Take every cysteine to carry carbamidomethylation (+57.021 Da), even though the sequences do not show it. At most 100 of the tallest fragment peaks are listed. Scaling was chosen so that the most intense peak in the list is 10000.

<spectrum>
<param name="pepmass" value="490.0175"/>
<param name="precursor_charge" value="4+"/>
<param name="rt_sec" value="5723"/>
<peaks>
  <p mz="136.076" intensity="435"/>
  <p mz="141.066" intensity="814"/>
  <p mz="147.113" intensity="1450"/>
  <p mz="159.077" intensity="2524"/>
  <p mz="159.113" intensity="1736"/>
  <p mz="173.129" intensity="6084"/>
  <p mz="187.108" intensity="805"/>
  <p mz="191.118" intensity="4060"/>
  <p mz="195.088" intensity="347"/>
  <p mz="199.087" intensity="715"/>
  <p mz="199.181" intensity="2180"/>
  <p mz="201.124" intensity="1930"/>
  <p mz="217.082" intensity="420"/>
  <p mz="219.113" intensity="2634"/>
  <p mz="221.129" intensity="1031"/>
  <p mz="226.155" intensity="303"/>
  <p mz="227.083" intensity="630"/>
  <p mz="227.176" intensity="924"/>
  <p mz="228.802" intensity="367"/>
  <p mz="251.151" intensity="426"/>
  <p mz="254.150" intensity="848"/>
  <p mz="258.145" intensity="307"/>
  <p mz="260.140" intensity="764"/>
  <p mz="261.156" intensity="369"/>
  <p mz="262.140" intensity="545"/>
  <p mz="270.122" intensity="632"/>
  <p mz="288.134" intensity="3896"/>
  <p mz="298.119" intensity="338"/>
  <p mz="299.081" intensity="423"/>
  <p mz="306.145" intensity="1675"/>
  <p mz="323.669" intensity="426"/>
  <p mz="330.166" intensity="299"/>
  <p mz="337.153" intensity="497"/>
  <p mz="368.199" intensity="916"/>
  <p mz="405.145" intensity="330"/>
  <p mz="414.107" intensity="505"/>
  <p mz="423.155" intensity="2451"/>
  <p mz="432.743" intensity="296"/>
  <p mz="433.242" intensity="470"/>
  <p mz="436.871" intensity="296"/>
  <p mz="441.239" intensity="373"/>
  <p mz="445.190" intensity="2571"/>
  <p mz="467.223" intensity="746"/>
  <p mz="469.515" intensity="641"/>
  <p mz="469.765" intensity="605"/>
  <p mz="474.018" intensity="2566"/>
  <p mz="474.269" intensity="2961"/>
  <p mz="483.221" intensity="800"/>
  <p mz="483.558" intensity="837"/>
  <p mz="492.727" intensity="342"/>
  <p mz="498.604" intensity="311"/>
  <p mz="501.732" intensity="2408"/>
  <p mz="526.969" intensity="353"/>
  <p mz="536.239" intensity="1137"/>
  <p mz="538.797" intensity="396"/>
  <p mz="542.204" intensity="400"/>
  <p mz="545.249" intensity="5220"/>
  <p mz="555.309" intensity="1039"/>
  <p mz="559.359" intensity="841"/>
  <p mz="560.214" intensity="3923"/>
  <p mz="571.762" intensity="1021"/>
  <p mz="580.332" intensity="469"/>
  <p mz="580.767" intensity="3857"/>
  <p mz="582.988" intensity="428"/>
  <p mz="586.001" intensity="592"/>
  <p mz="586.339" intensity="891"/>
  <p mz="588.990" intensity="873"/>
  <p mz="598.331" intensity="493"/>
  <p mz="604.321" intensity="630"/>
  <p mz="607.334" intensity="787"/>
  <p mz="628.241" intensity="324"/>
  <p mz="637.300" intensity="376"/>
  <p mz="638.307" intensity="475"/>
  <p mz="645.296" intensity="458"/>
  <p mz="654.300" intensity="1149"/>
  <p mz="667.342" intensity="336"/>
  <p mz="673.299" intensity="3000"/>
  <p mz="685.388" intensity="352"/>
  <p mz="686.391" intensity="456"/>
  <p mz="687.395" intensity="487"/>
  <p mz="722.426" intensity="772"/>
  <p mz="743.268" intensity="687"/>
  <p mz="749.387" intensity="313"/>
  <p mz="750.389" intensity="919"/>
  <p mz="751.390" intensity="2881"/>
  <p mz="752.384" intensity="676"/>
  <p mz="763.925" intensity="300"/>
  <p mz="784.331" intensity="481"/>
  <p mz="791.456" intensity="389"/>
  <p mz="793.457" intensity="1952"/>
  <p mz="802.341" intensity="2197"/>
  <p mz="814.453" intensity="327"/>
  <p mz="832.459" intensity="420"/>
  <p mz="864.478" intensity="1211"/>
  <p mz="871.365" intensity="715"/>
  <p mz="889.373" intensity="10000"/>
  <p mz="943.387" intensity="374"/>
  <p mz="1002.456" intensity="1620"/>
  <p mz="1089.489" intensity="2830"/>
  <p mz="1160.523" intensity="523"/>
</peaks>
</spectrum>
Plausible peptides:
  HGVGRIDIVENRFIGM(+15.99)K 90%
Modified residues: oxidation on M16 | Formula: C85H141N27O24S | Monoisotopic mass: 1956.0363 Da | Error: +2.3 ppm | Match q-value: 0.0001 | Protein match: Argininosuccinate synthase (Ass1, P16460) | Position in protein: 261-277 | Measured neutral mass: 1956.041 Da | Residues whose order the peaks leave open: V3-D7, I8-E10, N11-F13, I14-G15
Peak assignments:
147.113: y1
195.088: b2
368.199: b7++
441.239: y7++
474.018: parent-CH4SO++++
474.269: parent-CH4SO++++ 13C
498.604: b13+++
538.797: b10++
555.309: b15+++
604.321: b16+++
607.334: y16+++
750.389: y6-NH3
832.459: b15++

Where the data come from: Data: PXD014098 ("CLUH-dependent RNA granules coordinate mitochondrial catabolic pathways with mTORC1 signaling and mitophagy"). Material from Mus musculus was analysed. Conditions of this sample: material: primary hepatocytes; genotype: liver-specific Cluh knockout. Protease used: trypsin. Acquisition details: instrument Q Exactive, fragmentation HCD.